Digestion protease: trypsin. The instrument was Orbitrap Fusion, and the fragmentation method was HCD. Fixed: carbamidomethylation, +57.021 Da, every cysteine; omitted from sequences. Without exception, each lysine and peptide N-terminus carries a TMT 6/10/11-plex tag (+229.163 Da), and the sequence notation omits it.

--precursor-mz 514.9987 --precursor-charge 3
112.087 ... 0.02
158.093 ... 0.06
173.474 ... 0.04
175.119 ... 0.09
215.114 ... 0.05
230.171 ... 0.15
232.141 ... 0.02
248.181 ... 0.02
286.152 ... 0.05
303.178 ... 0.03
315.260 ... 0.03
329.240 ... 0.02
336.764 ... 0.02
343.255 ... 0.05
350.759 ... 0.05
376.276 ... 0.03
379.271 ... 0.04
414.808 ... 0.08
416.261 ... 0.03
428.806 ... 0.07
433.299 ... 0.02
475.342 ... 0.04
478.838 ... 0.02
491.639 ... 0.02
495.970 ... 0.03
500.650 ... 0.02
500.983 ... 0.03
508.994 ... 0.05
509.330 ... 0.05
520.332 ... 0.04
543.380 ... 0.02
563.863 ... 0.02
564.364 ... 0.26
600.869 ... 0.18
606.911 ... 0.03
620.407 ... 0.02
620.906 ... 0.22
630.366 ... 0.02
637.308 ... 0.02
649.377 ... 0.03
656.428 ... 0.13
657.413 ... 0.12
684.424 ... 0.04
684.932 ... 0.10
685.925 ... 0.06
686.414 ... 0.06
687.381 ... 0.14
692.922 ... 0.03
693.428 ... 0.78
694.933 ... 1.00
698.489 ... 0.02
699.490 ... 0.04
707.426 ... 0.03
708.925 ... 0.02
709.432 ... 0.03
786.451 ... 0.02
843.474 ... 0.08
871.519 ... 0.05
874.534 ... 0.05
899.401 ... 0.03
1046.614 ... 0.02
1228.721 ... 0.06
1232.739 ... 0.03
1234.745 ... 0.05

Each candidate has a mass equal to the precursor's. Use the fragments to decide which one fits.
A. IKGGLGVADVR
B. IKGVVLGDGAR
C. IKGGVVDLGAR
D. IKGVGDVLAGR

Final answer: D, IKGVGDVLAGR. Matched b and y ions by option: 8 for A, 12 for B, 13 for C and 16 for D.

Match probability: 99%
What each peak is: {"imm(R-NH3)": 112.087, "y1-NH3": 158.093, "y1": 175.119, "y2-NH3": 215.114, "cleaved tag": 230.171, "y2": 232.141, "y3-NH3": 286.152, "y3": 303.178, "a1": 315.260, "b1": 343.255, "b2²⁺": 350.759, "b3²⁺": 379.271, "y4": 416.261, "b4²⁺": 428.806, "precursor-H2O³⁺": 508.994, "precursor-H2O³⁺ isotope": 509.330, "b7²⁺": 564.364, "y10²⁺": 600.869, "b8²⁺": 620.906, "b9²⁺": 656.428, "b10²⁺": 684.932, "y7": 687.381, "y8": 786.451, "y9": 843.474}